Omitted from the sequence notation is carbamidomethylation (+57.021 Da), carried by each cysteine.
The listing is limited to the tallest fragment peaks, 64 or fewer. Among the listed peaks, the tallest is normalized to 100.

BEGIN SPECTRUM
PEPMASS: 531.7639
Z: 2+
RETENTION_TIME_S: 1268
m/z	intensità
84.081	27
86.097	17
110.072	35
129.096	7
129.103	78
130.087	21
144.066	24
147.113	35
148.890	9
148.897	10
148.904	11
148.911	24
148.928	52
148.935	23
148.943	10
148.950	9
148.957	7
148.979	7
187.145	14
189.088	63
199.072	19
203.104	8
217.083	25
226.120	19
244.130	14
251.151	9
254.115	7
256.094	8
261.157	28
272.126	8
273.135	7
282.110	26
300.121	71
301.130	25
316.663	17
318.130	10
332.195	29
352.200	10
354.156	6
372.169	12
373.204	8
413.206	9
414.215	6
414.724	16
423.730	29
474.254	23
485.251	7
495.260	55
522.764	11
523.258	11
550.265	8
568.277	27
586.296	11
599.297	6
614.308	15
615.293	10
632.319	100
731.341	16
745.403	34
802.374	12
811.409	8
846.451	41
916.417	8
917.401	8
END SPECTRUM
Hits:
#1 DTTIHYANK - confident
Modifications: none
Calculated mass: 1061.5142 Da
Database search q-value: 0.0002
Order not shown by the fragments: none
Identified fragments: immonium K-NH3 = 84.08, immonium L/I = 86.10, immonium H = 110.07, y1-H2O = 129.10, y1-NH3 = 130.09, y1 = 147.11, a2 = 189.09, b2-H2O = 199.07, TT internal = 203.10, b2 = 217.08, y2-NH3 = 244.13, IH internal = 251.15, y2 = 261.16, HY-CO internal = 273.14, b3-H2O = 300.12, HY internal = 301.13, y5++ = 316.66, b3 = 318.13, y3 = 332.20, TIH internal = 352.20, HYA internal = 372.17, y6++ = 373.20, b4-H2O = 413.21, IHY internal = 414.22, y7-H2O++ = 414.72, y7++ = 423.73, y8++ = 474.25, IHYA internal = 485.25, y4 = 495.26, precursor-H2O++ = 522.76, precursor-NH3++ = 523.26, b5-H2O = 550.27, b5 = 568.28, y5-NH3 = 615.29, y5 = 632.32, b6 = 731.34, y6 = 745.40, b7 = 802.37, y7 = 846.45, b8 = 916.42

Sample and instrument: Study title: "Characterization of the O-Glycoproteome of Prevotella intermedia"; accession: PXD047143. Sample species: Prevotella intermedia ATCC 25611 = DSM 20706. Recorded for this sample: strain: ATCC 25611. Proteins were digested with trypsin. For these measurements the instrument was Orbitrap Fusion Lumos.